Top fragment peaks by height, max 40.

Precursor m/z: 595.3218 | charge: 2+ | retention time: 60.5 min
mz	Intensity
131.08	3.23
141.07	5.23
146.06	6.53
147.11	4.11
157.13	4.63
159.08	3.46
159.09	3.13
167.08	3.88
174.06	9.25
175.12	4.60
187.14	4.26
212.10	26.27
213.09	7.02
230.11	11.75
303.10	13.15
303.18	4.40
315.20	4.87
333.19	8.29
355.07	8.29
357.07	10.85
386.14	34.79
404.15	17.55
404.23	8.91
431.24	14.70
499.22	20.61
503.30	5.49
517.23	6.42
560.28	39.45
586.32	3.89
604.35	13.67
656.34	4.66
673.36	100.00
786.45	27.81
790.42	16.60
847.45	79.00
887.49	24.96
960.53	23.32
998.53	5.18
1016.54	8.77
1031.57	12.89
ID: DPIIFSVGWR
Est. probability: 90%
Mods: none; Molecular formula: C57H84N14O14; Mass error: -0.1 ppm; Cleavages seen: 4 of 9; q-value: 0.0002; Observed mass: 1188.629 Da
Annotation: 175.12 -> y1, 213.09 -> b2, 586.32 -> b5, 673.36 -> b6, 847.45 -> y7-NH3, 960.53 -> y8-NH3, 159.09 -> Imm-W

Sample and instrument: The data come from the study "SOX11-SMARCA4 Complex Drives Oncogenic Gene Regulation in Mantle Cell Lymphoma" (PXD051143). Source organism: Homo sapiens. Conditions of this sample: strain: JVM2; material: nuclear protein extract; genotype: BioID2-SOX11 fusion; treatment: doxycycline 0.1 ug/mL and biotin 50 uM; time: 24 h; extract: streptavidin pull-down of biotinylated proteins. The protein sample was treated with trypsin for digestion. Note that the data were acquired on Orbitrap Fusion Lumos with HCD fragmentation.